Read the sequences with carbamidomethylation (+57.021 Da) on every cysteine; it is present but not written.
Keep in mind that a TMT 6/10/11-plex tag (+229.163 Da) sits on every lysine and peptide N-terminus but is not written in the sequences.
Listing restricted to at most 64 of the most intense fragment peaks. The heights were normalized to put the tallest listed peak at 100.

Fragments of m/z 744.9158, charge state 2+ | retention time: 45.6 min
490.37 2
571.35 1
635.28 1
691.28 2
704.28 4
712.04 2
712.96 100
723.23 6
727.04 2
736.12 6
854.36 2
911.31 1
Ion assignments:
704.28,a5
736.12,p-H2O 2+
854.36,y7
Suggested sequence: M[Oxidation]NSGPPGLGGK [90%]
Mods: oxidation on M1
Chemical formula: C58[13C]8H111N15[15N]2O19S
Monoisotopic mass: 1487.8172 Da
Precursor mass error: -0.1 ppm
Matched intensity: 10%
Cleavages seen: 1 of 10
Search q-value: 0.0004
From protein: Ribosome biogenesis regulatory protein homolog (RRS1, Q15050)
Residues: 342-352
Taxon: Homo sapiens
Precursor neutral mass: 1487.817 Da
Order not fixed by the main ion series: M1-G4, P5-K11

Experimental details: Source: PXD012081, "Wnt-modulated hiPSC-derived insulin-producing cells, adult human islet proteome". The sample analysed here came from Homo sapiens. Sample conditions: run type: fraction series; material: hiPSC-derived pancreatic endocrine cells and adult pancreatic islets (mixed in TMT pool); extract: basic pH reversed-phase peptide fraction. Proteolytic enzyme: trypsin. Instrument: Orbitrap Fusion; fragmentation: CID. Fragment m/z values are accurate only to about 0.5.